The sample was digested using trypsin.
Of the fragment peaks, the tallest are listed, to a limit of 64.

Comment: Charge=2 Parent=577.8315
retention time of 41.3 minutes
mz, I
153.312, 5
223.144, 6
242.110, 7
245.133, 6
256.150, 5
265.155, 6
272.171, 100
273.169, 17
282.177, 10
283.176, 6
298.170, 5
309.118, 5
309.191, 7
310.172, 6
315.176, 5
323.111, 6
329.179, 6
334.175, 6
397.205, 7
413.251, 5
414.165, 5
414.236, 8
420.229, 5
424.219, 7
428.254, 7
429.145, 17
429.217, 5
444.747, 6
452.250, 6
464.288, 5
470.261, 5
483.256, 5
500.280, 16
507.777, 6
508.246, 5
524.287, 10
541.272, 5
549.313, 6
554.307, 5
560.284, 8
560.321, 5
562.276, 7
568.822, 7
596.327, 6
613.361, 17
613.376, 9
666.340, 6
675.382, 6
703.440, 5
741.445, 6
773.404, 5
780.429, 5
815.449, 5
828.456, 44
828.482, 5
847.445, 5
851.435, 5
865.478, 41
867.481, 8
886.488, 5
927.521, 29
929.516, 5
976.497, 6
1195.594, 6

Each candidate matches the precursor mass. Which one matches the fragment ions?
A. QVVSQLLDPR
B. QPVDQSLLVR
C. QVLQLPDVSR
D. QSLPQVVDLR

QVVSQLLDPR, listed as A. Matches (b and y ions) = 6 for A, 0 for B, 1 for C and 1 for D.

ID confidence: very high, 99%
Peak annotations: y2+ 272.171 | y4+ 500.280 | y5+ 613.361 | y7+ 828.456 | y8+ 927.521 | b4+ 414.236 | y4-NH3+ 483.256 | b3-H2O+ 309.191 | b3-NH3+ 310.172 | b4-NH3+ 397.205 | b5-H2O+ 524.287 | b8-H2O+ 865.478 | parent-H2O++ 568.822 | int(SQL) 329.179 | int(QLLD) 470.261